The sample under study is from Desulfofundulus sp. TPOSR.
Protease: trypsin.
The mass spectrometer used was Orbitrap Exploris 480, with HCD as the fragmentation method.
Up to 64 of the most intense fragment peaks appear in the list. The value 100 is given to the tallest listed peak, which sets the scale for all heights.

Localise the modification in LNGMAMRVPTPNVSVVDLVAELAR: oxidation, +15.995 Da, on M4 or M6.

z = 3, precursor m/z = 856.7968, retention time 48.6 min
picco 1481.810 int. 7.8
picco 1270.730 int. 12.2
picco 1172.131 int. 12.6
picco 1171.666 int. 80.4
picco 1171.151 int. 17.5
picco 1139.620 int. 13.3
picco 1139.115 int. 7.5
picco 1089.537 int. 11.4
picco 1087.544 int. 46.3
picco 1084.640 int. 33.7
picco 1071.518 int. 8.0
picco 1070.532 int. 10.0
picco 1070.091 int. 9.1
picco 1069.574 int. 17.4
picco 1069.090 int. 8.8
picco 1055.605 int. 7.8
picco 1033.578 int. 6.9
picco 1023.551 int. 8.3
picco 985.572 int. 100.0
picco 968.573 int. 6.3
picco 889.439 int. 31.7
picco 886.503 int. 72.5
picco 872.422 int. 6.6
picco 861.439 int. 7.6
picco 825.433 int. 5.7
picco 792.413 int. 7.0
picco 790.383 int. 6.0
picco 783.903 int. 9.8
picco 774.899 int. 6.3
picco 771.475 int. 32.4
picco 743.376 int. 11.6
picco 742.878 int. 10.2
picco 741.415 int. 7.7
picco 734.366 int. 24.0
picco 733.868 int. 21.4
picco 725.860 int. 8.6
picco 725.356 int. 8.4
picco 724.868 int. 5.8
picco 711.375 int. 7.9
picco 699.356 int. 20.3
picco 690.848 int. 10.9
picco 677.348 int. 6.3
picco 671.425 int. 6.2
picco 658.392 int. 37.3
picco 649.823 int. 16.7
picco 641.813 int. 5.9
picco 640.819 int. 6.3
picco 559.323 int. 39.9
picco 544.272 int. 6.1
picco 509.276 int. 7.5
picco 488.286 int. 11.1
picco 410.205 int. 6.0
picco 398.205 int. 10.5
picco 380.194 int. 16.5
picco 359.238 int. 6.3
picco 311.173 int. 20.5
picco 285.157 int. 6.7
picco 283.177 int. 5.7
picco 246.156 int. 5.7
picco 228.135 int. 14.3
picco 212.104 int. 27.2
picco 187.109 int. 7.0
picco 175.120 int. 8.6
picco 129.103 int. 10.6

The site is M4, that is, LNGM(ox)AMRVPTPNVSVVDLVAELAR. Modification at M4 explains y19++ at 1033.578 and y20++ at 1069.090; modification at M6 does not.

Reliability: near certain, 98%
Peak assignments:
175.120,y1
246.156,y2
359.238,y3
488.286,y4
559.323,y5
658.392,y6
771.475,y7
886.503,y8
985.572,y9
1084.640,y10
1171.666,y11
1270.730,y12
741.415,y14++
1033.578,y19++
1069.090,y20++
228.135,b2
285.157,b3
790.383,b7
889.439,b8
1087.544,b10
544.272,b10++
649.823,b12++
699.356,b13++
742.878,b14++
792.413,b15++
872.422,b8-NH3
1023.551,b10-CH4SO
1070.532,b10-NH3
640.819,b12-H2O++
690.848,b13-NH3++
733.868,b14-H2O++
734.366,b14-NH3++
783.903,b15-NH3++
187.109,internal VS
212.104,internal PN
311.173,internal PNV
398.205,internal PNVS
410.205,internal PTPN
509.276,internal PTPNV
743.376,b14++ isotope